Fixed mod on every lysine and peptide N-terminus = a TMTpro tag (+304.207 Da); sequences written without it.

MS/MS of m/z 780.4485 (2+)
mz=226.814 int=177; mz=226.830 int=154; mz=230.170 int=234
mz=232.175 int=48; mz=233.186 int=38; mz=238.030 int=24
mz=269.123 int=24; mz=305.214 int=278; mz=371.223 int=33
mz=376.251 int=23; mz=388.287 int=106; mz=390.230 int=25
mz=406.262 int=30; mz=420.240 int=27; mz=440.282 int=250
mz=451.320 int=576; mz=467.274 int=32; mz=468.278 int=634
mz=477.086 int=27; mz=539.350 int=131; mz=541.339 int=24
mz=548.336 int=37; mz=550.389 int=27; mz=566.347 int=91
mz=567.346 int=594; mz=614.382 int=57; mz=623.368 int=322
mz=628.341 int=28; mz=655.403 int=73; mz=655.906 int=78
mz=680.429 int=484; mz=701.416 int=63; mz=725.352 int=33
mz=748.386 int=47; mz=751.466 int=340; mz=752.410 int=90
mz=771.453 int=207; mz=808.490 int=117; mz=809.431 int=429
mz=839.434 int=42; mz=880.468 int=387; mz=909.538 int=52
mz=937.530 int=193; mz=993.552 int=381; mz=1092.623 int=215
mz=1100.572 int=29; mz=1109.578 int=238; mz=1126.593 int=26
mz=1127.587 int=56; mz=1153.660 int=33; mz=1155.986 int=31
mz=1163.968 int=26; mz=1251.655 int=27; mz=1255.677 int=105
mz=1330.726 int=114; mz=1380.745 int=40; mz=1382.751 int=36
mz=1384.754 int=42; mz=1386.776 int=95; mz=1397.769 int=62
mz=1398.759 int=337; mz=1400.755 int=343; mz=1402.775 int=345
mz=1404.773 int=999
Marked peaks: cleaved tag = 305.21; a1 = 440.28; y1 = 451.32; b1 = 468.28; a2 = 539.35; y2-18 = 548.34; y2 = 566.35; b2 = 567.35; y3 = 623.37; b3 = 680.43; b4 = 751.47; y4 = 752.41; b5 = 808.49; y5 = 809.43; y6 = 880.47; a6 = 909.54; b6 = 937.53; y7 = 993.55; y8 = 1092.62; b8 = 1109.58
Peptide: YVLAGEGN[+0.9840]K
Reliability: secure, 99%
PTMs: deamidation on N8; Monoisotopic mass: 1558.8852 Da; Precursor error: -1.8 ppm; Share of listed intensity explained: 57%; Cleavages seen: 8 of 8; Residues the ladder does not order: none

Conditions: Protease used: trypsin. What were the spectra measured on? Orbitrap Fusion Lumos.